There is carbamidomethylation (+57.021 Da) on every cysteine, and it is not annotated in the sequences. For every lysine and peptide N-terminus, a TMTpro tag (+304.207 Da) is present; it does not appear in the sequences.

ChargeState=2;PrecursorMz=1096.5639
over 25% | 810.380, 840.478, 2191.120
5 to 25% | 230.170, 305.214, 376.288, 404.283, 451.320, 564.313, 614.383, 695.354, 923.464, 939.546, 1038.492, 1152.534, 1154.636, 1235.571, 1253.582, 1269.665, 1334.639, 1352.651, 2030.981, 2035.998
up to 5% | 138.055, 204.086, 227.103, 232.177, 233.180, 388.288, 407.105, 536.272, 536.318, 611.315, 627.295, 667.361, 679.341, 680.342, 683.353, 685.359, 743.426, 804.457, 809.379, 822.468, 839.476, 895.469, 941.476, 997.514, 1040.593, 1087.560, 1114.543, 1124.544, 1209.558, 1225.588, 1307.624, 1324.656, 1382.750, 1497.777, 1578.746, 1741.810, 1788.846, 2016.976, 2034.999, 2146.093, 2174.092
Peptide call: VCMDLN(+0.98)NTVPEYK
ID confidence: 0.99
Error: -0.8 ppm; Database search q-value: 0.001; Organism: Rattus norvegicus; Stretches of unproven order: none
What each peak is: 227.10 [internal PE], 305.21 [intact tag], 376.29 [a1], 404.28 [b1], 407.11 [internal CMD], 451.32 [y1], 536.32 [a2], 564.31 [b2], 614.38 [y2], 667.36 [a3], 695.35 [b3], 743.43 [y3], 810.38 [b4], 822.47 [y4-H2O], 840.48 [y4], 895.47 [a5], 923.46 [b5], 939.55 [y5], 1038.49 [b6], 1040.59 [y6], 1087.56 [precursor-H2O(2+)], 1124.54 [a7], 1152.53 [b7], 1154.64 [y7], 1225.59 [a8], 1235.57 [b8-H2O], 1253.58 [b8], 1269.67 [y8], 1324.66 [a9], 1334.64 [b9-H2O], 1352.65 [b9], 1382.75 [y9], 1497.78 [y10], 1578.75 [b11], 1741.81 [b12], 1788.85 [y12]

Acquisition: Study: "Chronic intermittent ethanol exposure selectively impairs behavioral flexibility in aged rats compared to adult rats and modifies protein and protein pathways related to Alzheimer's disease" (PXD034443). Species sampled: Rattus norvegicus. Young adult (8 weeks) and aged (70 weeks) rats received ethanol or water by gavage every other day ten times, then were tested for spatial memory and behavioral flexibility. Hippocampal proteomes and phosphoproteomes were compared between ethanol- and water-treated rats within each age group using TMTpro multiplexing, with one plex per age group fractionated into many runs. Recorded for this sample: material: hippocampus; time: young adult (8 weeks old at start); tmt mix: ethanol gavage and water gavage rats; fraction: 23. Digestion of the proteins employed trypsin. Spectrometer: Q Exactive HF.